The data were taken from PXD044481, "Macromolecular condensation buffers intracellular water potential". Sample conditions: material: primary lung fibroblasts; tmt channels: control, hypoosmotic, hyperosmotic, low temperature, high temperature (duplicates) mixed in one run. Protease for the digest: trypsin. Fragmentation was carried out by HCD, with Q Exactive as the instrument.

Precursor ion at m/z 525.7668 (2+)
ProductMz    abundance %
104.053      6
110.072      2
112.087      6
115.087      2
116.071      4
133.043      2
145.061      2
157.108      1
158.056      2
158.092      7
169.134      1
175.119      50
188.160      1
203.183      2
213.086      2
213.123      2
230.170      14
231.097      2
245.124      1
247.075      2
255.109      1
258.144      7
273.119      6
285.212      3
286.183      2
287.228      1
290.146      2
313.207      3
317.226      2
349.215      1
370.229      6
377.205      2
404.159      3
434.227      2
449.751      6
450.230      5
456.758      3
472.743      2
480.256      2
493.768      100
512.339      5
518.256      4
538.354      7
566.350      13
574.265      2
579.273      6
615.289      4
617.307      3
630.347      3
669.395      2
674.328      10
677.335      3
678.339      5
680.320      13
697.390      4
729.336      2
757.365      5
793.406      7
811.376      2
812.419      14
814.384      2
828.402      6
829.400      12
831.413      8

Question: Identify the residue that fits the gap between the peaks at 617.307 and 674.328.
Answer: Gap 57.021: glycine (G), residue mass 57.021.

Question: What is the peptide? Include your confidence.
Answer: [TMT6plex]-M[Oxidation]GPVMDR
Confidence in the match: high, 98%

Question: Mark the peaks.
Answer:
493.77  prec-64^2+
175.12  y1
812.42  b6-64
230.17  whole tag
566.35  b4-64
674.33  y6
158.09  y1-17
273.12  y2-17
104.05  imm(M)
370.23  b2-64
112.09  imm(R-17)
697.39  b5-64
404.16  y3-17
630.35  b4
617.31  y5
434.23  b2
377.21  b1
290.15  y2
157.11  y1-18